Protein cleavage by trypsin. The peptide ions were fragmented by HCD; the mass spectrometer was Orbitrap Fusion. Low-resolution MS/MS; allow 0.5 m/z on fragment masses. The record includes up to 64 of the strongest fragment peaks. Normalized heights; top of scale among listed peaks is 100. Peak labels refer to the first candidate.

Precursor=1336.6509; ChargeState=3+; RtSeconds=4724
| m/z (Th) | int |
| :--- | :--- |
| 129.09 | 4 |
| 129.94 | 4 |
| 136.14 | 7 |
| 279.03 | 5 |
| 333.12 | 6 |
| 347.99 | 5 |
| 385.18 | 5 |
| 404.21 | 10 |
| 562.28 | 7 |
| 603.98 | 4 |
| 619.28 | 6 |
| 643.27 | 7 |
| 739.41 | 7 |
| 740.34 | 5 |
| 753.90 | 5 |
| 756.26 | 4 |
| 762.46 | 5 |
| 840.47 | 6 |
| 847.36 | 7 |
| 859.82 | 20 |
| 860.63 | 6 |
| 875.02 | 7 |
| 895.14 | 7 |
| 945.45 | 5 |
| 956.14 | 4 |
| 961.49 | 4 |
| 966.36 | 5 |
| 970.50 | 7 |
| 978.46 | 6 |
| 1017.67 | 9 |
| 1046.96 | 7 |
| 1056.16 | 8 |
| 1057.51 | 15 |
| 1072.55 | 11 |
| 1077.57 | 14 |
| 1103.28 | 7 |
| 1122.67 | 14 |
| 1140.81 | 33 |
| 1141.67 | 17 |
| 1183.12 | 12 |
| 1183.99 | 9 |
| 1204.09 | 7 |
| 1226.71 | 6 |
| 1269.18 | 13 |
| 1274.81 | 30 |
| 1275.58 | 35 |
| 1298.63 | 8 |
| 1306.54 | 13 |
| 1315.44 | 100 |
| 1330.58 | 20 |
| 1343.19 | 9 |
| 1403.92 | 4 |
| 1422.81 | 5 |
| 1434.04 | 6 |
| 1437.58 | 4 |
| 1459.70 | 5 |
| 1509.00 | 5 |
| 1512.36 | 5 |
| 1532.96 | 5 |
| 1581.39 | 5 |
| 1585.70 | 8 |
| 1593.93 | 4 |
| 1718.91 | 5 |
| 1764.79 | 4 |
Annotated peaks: 333.12 [y(3)] | 404.21 [y(4)] | 562.28 [y(6)] | 619.28 [y(12) 2+] | 1274.81 [y(24) 2+] | 1343.19 [y(25) 2+] | 1581.39 [y(29) 2+] | 945.45 [b(7)] | 1459.70 [b(11)] | 1072.55 [b(17) 2+] | 1183.12 [b(30) 3+] | 129.09 [y(1)-H2O] | 1330.58 [prec-H2O 3+] | 136.14 [imm. Y]
ID: M[Oxidation]RHYEIVFMVHPDQSEQVPGMIERYTAAITGAEGK with an M+1 precursor [0.80]
Precursor neutral mass: 4006.931 Da (M+1 peak)